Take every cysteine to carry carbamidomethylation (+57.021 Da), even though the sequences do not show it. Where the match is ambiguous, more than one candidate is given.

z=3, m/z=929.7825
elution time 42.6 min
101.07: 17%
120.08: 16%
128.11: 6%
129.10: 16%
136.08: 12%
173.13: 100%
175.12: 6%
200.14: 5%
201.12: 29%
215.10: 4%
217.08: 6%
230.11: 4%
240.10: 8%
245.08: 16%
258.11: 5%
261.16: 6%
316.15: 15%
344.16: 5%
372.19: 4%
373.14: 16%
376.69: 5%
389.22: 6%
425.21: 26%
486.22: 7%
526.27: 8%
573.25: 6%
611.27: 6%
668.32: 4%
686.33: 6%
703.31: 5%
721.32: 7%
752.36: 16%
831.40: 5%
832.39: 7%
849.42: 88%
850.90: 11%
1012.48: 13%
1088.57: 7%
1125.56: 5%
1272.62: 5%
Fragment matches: 261.16 y2 +NK | 389.22 y3 +Q | 526.27 y4 +H | 752.36 y6 +PE | 376.69 y6^2 | 849.42 y7 +P | 425.21 y7^2 | 1012.48 y8 +Y | 1125.56 y9 +L | 201.12 b2 +TV | 316.15 b3 +D | 573.25 b5 +EQ | 686.33 b6 +L | 129.10 y1-H2O | 372.19 y3-NH3 | 832.39 y7-NH3 | 668.32 b6-H2O | 173.13 a2 | 215.10 int VD | 217.08 int DE-CO | 230.11 int TQ | 240.10 int EQ-H2O | 245.08 int DE | 258.11 int EQ | 344.16 int NTQ | 373.14 int DEQ | 486.22 int DEQL | 703.31 int PPEHQN | 101.07 Imm-Q | 120.08 Imm-F | 136.08 Imm-Y
Sequences that fit:
1. TVDEQLMNTQNIQFLYPPEHQNK (prob. 99%)
Modifications: none
Monoisotopic mass: 2786.3334 Da
Precursor mass error: -2.8 ppm
Bonds covered: 11 of 22
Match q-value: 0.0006
Species: Salmo salar
Order taken from the database: T1-V2, E4-Q5, M7-F14, P18-E19, N22-K23

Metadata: organism=Salmo salar. Experimental condition: material: blood serum. Proteins were proteolysed with trypsin. Precursors were fragmented using HCD; instrument: Q Exactive.